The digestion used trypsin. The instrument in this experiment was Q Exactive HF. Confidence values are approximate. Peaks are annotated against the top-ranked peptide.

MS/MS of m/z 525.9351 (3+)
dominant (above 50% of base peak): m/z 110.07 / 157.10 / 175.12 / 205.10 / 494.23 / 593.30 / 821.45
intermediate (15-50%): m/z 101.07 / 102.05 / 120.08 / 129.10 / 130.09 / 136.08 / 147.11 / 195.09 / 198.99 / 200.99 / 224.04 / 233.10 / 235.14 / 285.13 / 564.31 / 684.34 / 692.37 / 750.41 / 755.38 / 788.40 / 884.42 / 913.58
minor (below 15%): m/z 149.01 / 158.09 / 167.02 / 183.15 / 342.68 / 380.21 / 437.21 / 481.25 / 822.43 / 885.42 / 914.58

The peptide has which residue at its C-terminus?
The residue is arginine (R).

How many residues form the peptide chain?
Residue count: 14.

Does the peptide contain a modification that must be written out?
Negative.

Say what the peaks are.
* 175.12 = y1
* 437.21 = y3
* 494.23 = y4
* 593.30 = y5
* 692.37 = y6
* 285.13 = b2
* 684.34 = b6
* 342.68 = b6++
* 755.38 = b7
* 884.42 = b8
* 158.09 = y1-NH3
* 380.21 = b3-H2O
* 481.25 = b4-H2O
* 129.10 = internal VG-CO
* 157.10 = internal VG
* 101.07 = imm Q
* 102.05 = imm E
* 110.07 = imm H
* 120.08 = imm F

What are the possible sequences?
{"HFLTQGAEVVGFDR": "99%"}

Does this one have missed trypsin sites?
None were missed.

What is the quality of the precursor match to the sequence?
Against the calculated m/z of 525.9353, the error is -0.4 ppm.

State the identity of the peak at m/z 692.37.
The signal at m/z 692.37 is annotated y6: the last 6 residues (VVGFDR), charge 1+.